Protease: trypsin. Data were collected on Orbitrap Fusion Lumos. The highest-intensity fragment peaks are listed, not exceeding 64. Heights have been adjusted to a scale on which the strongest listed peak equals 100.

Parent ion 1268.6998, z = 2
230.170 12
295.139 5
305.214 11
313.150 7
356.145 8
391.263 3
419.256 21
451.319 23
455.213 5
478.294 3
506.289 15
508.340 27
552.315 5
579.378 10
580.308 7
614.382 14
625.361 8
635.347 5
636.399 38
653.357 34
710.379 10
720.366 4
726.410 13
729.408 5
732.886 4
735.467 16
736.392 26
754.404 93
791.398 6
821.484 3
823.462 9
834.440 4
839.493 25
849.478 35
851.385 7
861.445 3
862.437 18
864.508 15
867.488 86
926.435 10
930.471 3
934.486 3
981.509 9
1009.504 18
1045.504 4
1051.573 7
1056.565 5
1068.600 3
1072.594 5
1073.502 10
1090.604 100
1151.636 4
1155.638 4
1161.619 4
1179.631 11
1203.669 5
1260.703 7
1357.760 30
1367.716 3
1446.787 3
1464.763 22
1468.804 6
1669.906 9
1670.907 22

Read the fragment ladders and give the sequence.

Precursor m/z 1268.6998 at 2+ works out to 2535.385 Da neutral mass.

Reading the y ions from the C-terminus, with water plus a proton (19.018) as the start:
y1 451.319: +432.301 = K(+304.21)
y2 508.340: +57.021 = G
y3 579.378: +71.038 = A
y4 636.399: +57.021 = G
y5 735.467: +99.068 = V
y6 864.508: +129.041 = E
y8 1090.604: +226.096 = perhaps E + P (order unknown)
y10 1260.703: +170.099 = perhaps A + V, or G + L/I (order unknown)
y11 1357.760: +97.057 = P
y 1669.906: +312.146 = a gap, not read here
Whole peptide (MH+) minus the last y ion: 866.49 = a gap, not read here

The b-ion series, read from the N-terminus, with a start of 1.007 (one proton):
b1 419.256: +418.249 = N with the terminal +304.21
b2 506.289: +87.033 = S
b3 653.357: +147.068 = F
b4 754.404: +101.047 = T
b5 867.488: +113.084 = L/I
b7 1051.573: +184.085 = perhaps P + S (order unknown)
b8 1179.631: +128.058 = Q
b 1446.787: +267.156 = a gap, not read here

These singly charged ions give only part of the sequence: [TMTpro]-NSFTL{184.085}QP{170.099}{226.096}EVGAGK[TMTpro]. Each L may be isoleucine.

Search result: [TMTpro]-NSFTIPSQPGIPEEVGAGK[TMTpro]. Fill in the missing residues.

Gap 184.085 -> PS (184.085)
Gap 170.099 -> GI (170.106)
Gap 226.096 -> PE (226.095)
Total: 2535.383 Da calculated, 2535.385 Da from the precursor.

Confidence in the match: 0.99
Fragment ions: 295.139 int PSQ-H2O; 305.214 intact tag; 313.150 int PSQ; 356.145 int PEE; 391.263 a1; 419.256 b1; 451.319 y1; 455.213 int PEEV; 478.294 a2; 506.289 b2; 508.340 y2; 579.378 y3; 580.308 int PSQPGI; 625.361 a3; 635.347 b3-H2O; 636.399 y4; 653.357 b3; 726.410 a4; 735.467 y5; 736.392 b4-H2O; 754.404 b4; 839.493 a5; 849.478 b5-H2O; 864.508 y6; 867.488 b5; 1051.573 b7; 1072.594 y8-H2O; 1090.604 y8; 1151.636 a8; 1161.619 b8-H2O; 1179.631 b8; 1260.703 y10; 1357.760 y11; 1446.787 b11; 1468.804 y12-NH3; 1669.906 y14